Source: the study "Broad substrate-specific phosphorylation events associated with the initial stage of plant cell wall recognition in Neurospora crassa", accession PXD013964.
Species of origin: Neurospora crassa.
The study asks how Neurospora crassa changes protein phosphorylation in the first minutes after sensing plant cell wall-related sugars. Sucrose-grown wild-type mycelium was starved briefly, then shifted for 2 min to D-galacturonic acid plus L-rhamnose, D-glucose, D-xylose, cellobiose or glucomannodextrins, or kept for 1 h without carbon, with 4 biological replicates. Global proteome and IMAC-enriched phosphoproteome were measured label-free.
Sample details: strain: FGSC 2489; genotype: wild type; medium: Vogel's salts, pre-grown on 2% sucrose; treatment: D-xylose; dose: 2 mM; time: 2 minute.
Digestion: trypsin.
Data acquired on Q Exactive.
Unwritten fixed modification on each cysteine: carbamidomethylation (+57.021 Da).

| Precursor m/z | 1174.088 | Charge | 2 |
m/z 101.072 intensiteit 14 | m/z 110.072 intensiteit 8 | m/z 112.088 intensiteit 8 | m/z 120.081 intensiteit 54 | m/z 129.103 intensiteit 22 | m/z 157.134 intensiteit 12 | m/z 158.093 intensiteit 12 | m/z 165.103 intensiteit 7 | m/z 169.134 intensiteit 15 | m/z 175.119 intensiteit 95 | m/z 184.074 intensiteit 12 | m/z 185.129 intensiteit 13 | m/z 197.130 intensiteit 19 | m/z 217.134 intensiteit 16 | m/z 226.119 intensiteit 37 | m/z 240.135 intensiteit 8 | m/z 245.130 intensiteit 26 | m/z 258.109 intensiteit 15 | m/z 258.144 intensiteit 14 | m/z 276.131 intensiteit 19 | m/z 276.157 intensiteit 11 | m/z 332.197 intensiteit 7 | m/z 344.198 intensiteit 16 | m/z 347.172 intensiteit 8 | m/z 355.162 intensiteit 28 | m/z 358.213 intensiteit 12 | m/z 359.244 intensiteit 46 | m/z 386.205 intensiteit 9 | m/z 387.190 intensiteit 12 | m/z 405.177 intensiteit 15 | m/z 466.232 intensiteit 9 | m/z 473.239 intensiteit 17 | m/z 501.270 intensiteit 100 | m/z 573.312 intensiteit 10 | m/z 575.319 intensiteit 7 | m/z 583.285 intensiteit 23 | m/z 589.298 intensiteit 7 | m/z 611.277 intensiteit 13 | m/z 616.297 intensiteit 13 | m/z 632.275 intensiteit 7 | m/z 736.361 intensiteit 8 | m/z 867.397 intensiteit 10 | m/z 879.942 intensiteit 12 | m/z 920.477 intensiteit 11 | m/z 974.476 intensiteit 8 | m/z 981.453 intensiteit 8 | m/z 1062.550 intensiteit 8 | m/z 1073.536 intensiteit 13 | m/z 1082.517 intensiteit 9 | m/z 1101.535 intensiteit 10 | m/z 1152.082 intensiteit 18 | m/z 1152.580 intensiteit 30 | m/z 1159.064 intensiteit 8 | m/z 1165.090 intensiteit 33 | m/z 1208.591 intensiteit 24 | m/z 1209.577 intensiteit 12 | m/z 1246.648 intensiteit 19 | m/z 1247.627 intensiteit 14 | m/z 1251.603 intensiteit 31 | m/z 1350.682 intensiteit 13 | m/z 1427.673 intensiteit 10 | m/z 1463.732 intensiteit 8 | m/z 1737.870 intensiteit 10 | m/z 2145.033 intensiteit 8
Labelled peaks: nothing assigned
Top candidate: no peptide assigned